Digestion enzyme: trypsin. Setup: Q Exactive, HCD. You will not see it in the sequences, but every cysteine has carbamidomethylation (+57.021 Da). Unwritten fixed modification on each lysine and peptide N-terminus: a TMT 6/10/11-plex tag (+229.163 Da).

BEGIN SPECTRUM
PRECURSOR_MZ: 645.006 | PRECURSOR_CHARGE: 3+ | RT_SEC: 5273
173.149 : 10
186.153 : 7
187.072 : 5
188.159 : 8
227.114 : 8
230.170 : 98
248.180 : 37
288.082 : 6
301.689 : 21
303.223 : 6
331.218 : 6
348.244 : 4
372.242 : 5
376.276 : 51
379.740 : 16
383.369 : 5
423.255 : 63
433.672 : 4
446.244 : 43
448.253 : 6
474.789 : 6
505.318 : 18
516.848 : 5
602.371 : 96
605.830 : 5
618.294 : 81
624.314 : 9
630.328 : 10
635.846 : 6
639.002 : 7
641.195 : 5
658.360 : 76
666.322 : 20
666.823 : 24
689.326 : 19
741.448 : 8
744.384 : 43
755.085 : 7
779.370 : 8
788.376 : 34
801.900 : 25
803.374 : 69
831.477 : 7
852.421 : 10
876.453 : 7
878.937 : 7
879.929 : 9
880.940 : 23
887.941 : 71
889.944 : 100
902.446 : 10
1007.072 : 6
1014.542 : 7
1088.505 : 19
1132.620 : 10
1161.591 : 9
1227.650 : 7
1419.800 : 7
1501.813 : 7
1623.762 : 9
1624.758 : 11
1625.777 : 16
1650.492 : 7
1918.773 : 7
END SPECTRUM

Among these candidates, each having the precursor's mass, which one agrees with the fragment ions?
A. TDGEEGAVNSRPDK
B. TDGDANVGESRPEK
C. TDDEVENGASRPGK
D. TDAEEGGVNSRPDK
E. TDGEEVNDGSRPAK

Chosen: B (TDGDANVGESRPEK). Matched b and y ions: 7 for A, 18 for B, 6 for C, 7 for D and 6 for E.

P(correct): 0.99
Fragment ions:
mz,ion
187.072,internal DA
230.170,intact tag
288.082,internal DGD
301.689,y3 2+
303.223,a1
331.218,b1
376.276,y1
379.740,y4 2+
423.255,y5 2+
446.244,b2
505.318,y2
602.371,y3
618.294,b4
639.002,precursor-H2O 3+
658.360,y10 2+
666.322,b11 2+
666.823,b11 2+ 13C
689.326,b5
741.448,y4-NH3
744.384,y12 2+
779.370,b13 2+
801.900,y13 2+
803.374,b6
902.446,b7
1014.542,y7-NH3
1088.505,b9
1227.650,y9-NH3